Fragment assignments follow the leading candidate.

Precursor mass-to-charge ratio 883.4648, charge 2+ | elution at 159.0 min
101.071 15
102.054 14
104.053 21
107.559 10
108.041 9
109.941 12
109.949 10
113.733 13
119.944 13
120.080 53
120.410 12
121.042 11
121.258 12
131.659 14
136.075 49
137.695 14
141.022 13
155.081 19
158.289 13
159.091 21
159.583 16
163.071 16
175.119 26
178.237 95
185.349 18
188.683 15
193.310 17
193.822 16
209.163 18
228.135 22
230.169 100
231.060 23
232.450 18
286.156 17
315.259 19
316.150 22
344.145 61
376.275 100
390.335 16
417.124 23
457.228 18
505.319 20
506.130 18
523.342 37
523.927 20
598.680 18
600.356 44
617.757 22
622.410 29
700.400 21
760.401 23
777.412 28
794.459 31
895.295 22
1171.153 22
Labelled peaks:
ion	m/z
imm. E	102.05
imm. F	120.08
tag ion	230.17
b2	231.06
a3	316.15
b3	344.15
y1	376.28
b4	457.23
y2	523.34
y3	622.41
y5	794.46
Proposed peptides:
- DDLIIC[+57.0215]EIGDVFK[+229.1629]	near certain, 99%
Elemental formula: C76[13C]4H129N16[15N]O25S; Mass error: -1.1 ppm; Share of listed intensity explained: 35%; Backbone bonds with an ion: 7 of 12; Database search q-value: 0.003; Protein: POTRA domain-containing protein (SAMM50, A0ABI7YEQ9); Precursor neutral mass: 1764.915 Da; Order taken from the database: I5-I8, G9-D10

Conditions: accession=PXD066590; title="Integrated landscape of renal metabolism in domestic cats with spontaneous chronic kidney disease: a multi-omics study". The sample was prepared from Felis catus. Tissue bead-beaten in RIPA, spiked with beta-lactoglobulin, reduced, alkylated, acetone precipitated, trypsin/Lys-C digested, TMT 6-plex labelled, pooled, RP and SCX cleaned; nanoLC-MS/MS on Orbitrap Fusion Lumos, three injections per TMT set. Experimental condition: material: kidney cortex. Protein digestion was performed with trypsin. The instrument used was Orbitrap Fusion Lumos.